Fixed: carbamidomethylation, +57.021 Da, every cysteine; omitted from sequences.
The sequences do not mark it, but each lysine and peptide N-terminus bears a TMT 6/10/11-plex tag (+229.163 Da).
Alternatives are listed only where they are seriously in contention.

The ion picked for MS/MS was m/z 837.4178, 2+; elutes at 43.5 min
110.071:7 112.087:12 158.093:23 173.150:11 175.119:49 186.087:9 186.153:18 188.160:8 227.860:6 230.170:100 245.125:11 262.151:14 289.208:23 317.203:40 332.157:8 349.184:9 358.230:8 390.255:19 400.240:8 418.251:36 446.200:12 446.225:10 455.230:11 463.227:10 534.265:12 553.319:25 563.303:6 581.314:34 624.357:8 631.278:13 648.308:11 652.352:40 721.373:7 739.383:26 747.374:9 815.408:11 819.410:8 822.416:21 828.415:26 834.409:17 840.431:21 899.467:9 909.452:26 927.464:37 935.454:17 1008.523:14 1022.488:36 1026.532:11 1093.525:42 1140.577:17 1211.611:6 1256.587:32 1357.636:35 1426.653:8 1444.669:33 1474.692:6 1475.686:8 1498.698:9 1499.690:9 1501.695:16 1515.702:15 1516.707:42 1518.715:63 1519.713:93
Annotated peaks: y1 at 175.12; y2 at 262.15; y3 at 349.18; y4 at 463.23; y5 at 534.27; y6 at 648.31; y7 at 747.37; y8 at 834.41; y9 at 935.45; y10 at 1022.49; y11 at 1093.53; y12 at 1256.59; y13 at 1357.64; b1 at 317.20; b2 at 418.25; b3 at 581.31; b4 at 652.35; b5 at 739.38; b6 at 840.43; b7 at 927.46; b8 at 1026.53; b9 at 1140.58; b10 at 1211.61; y1-NH3 at 158.09; y2-NH3 at 245.13; y3-NH3 at 332.16; y4-NH3 at 446.20; y6-NH3 at 631.28; b2-H2O at 400.24; b3-H2O at 563.30; b5-H2O at 721.37; b6-H2O at 822.42; b7-H2O at 909.45; b8-H2O at 1008.52; a1 at 289.21; a2 at 390.26; a3 at 553.32; a4 at 624.36; a7 at 899.47; p-H2O²⁺ at 828.42; int(NA) at 186.09; imm R-NH3 at 112.09; cleaved tag at 230.17
ID: STYASTSVNANSSR
Confidence: secure, 99%
Mods: only the fixed ones
Molecular formula: C65[13C]4H113N20[15N]O27
Monoisotopic mass: 1672.8219 Da
Matched intensity: 70%
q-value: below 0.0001
Source protein: Kinesin-like protein subito (sub, Q9V877)
Protein positions: 340-353
Measured neutral mass: 1672.821 Da
Order not fixed by the main ion series: none

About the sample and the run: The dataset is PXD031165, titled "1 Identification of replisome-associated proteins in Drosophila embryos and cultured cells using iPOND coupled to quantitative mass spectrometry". Source organism: Drosophila melanogaster. Recorded for this sample: extract: iPOND streptavidin pull-down of EdU-labelled nascent chromatin; multiplexed conditions: EdU pulse and thymidine chase replicates. The digest was prepared with trypsin. These are HCD spectra.